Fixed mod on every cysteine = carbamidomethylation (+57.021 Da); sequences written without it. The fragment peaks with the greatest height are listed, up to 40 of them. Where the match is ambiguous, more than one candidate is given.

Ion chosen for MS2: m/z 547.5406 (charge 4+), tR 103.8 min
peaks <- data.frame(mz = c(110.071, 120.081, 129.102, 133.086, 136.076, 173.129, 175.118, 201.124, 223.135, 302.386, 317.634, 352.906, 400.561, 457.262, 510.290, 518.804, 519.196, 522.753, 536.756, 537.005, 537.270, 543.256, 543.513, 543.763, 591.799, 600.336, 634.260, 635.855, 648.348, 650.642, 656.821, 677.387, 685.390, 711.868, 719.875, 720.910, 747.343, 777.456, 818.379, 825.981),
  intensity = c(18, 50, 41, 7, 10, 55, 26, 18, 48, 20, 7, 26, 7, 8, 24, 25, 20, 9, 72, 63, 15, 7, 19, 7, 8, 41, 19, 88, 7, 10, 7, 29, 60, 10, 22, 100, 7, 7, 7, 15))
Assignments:
720.910  y12++
635.855  y10++
685.390  y11++
223.135  y3++
600.336  y9++
175.118  y1
518.804  y8++
510.290  y8-NH3++
519.196  b4-H2O
634.260  b5
110.071  H immonium
825.981  y14++
136.076  Y immonium
457.262  y11+++
400.561  y9+++
747.343  b6
818.379  b7
317.634  b5++
777.456  y13++
Match: (+42.01)-NHQDPLAVAYHLIIDNRR
Reliability: 0.99
PTMs: acetylation on the N-terminus; Elemental formula: C96H151N31O28; Calculated mass: 2186.1345 Da; Error: -0.5 ppm; Backbone bonds with an ion: 9 of 17; Taxon: Homo sapiens

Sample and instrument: Sample from Homo sapiens. Sample conditions: material: cultured breast cancer cells; fraction: 01. Proteins were proteolysed with trypsin. Fragmentation was carried out by HCD.